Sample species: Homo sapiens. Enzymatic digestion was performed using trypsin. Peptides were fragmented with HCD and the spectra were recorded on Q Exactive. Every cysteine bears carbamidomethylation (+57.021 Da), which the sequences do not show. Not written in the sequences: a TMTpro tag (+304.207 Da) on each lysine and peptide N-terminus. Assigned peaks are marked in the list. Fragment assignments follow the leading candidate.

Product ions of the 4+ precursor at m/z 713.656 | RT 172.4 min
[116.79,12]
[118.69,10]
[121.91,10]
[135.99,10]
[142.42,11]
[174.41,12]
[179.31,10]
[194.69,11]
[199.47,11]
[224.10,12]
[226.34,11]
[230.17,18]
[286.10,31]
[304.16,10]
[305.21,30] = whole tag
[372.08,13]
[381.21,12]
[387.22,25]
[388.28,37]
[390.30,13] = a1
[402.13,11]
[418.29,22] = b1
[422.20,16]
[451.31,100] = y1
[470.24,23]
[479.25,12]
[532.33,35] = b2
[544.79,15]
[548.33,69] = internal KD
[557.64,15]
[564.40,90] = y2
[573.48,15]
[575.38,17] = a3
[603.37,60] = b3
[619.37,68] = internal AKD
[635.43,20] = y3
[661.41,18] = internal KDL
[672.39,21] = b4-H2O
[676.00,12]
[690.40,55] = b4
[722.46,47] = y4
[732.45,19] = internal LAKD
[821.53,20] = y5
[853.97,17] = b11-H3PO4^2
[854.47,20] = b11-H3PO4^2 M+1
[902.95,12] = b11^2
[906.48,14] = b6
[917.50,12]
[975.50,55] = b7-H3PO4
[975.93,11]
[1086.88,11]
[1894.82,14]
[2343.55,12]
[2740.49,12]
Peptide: INASTDS[Phospho]LAKDLIVSALK (fairly confident, 95%)
Formula: C105[13C]21H219N24[15N]6O40P
Share of listed intensity explained: 64%
Backbone bonds with an ion: 11 of 17
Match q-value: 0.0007